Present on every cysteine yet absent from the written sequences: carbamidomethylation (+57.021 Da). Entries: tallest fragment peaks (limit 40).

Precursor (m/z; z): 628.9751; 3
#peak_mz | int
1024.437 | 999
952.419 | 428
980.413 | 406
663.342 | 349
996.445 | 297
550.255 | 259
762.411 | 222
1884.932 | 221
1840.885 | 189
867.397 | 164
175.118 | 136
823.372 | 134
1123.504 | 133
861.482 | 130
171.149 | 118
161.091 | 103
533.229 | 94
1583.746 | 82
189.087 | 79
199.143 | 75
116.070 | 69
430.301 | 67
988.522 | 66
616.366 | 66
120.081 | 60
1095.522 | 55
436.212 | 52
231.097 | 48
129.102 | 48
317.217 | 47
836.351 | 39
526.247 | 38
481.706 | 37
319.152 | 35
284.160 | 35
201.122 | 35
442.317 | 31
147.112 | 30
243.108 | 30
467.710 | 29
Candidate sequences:
#1 TSLAIGQWEVVLNSSSR, carrying a calcium ion in place of two protons (+37.947 Da) at an undetermined site (0.90)
Precursor neutral mass: 1883.903 Da
Assignments: 1024.437 -> b9, 663.342 -> y6, 996.445 -> a9, 550.255 -> y5, 762.411 -> y7, 175.118 -> y1, 1123.504 -> b10, 861.482 -> y8, 171.149 -> internal VV-CO, 161.091 -> a2, 533.229 -> y5-NH3, 1583.746 -> y14, 189.087 -> b2, 199.143 -> internal VV, 436.212 -> y4, 284.160 -> b3-H2O, 201.122 -> internal SL

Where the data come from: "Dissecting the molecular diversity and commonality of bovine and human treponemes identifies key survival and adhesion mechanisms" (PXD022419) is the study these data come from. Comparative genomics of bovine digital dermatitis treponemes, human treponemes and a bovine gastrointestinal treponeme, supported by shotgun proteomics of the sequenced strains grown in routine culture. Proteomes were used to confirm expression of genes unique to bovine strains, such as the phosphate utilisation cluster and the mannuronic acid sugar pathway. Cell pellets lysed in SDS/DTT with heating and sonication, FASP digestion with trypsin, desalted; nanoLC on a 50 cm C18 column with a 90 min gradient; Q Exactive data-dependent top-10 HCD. The sample: material: cell pellet. Cleavage enzyme: trypsin. These spectra were measured on Q Exactive.